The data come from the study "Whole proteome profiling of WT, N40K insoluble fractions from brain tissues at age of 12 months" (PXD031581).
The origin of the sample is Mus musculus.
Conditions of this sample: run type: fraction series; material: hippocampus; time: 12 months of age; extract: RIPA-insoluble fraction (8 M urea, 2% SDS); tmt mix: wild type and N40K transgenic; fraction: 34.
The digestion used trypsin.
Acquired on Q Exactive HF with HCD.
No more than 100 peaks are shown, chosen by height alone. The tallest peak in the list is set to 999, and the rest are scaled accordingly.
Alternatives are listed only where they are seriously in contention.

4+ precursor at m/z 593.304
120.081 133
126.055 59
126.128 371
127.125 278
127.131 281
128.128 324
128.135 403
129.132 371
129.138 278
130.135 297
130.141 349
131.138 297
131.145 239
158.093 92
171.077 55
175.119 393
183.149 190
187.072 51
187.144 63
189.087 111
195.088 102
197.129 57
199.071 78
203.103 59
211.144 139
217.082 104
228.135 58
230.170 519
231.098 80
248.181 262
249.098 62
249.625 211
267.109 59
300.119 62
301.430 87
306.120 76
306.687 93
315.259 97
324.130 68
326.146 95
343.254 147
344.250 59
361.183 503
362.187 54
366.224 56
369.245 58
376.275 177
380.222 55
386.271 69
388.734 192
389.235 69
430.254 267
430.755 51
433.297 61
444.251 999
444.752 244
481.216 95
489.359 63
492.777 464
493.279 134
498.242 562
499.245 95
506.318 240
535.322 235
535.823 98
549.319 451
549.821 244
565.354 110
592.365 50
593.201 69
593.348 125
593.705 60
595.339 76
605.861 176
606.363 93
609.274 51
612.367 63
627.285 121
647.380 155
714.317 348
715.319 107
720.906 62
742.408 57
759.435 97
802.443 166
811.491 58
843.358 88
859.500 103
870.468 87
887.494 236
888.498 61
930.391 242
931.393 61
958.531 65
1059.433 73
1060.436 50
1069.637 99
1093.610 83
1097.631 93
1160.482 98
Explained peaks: y1 at 175.119, y3 at 361.183, y4 at 498.242, y4^2 at 249.625, y5 at 627.285, y6 at 714.317, y7 at 843.358, y8 at 930.391, y9 at 1059.433, y10 at 1160.482, b1 at 386.271, b3 at 612.367, b3^2 at 306.687, b4 at 759.435, b4^2 at 380.222, b5 at 887.494, b5^2 at 444.251, b6^2 at 492.777, b7 at 1097.631, b7^2 at 549.319, b8^2 at 605.861, b10^2 at 720.906, y1-NH3 at 158.093, y4-NH3 at 481.216, y5-H2O at 609.274, b3-NH3 at 595.339, b4-NH3 at 742.408, b5-NH3 at 870.468, b9-H2O^2 at 647.380, a5 at 859.500, a7 at 1069.637, internal PL-CO at 183.149, internal GE at 187.072, internal ES-CO at 189.087, internal HG at 195.088, internal ES-H2O at 199.071, internal TE-CO at 203.103, internal PL at 211.144, internal ES at 217.082, internal TE at 231.098, internal EH-H2O at 249.098, internal EH at 267.109, internal EHG-H2O at 306.120, internal EHG at 324.130, Imm-F at 120.081, whole tag at 230.170, tag reporter at 126.128, tag reporter at 127.125, tag reporter at 127.131, tag reporter at 128.128, tag reporter at 128.135, tag reporter at 129.132, tag reporter at 129.138, tag reporter at 130.135, tag reporter at 130.141, tag reporter at 131.138, tag reporter at 131.145, y3 13C at 362.187, b5^2 13C at 444.752, b6^2 13C at 493.279, y4 13C at 499.245, b7^2 13C at 549.821, b8^2 13C at 606.363, y6 13C at 715.319, b5 13C at 888.498, y8 13C at 931.393, y9 13C at 1060.436
Top hit: [TMT6plex]-RPEFQPLLTESESEHGER
ID confidence: almost certain
Modified residues: a TMT 6/10/11-plex tag on the N-terminus; Calculated monoisotopic mass: 2369.1814 Da; Cleavages seen: 15 of 17; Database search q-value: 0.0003; Species: Mus musculus; Neutral mass: 2369.187 Da; Residues whose order the peaks leave open: P2-E3, G16-E17